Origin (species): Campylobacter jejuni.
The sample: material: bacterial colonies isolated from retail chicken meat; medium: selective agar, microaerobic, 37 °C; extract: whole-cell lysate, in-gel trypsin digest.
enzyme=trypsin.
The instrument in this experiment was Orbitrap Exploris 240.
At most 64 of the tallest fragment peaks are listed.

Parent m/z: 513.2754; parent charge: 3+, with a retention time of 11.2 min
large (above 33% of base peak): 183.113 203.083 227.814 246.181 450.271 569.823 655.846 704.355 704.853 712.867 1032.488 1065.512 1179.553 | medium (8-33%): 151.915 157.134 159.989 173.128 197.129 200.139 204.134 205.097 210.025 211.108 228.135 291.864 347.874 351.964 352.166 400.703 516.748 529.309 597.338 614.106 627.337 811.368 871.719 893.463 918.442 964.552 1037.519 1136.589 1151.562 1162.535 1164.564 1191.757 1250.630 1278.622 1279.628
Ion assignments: 246.181: y2+ +VK; 197.129: y3++ +F; 450.271: y4+ +G; 597.338: y5+ +F; 569.823: y10++; 627.337: y11++ +D; 655.846: y12++ +G; 712.867: y13++ +N; 228.135: b2+ +LN; 704.355: y13-NH3++; 211.108: b2-NH3+; 811.368: b8-NH3+; 200.139: a2+; 205.097: int. FG; 352.166: int. FGF; 704.853: y13-NH3++ iso1
First choice: LNGDTGRNIFGFVK [99%]
Mods: none
Theoretical neutral mass: 1536.8049 Da
Error: -0.3 ppm
Bond coverage: 8 of 13
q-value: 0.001
Residues whose order the peaks leave open: T5-I9, V13-K14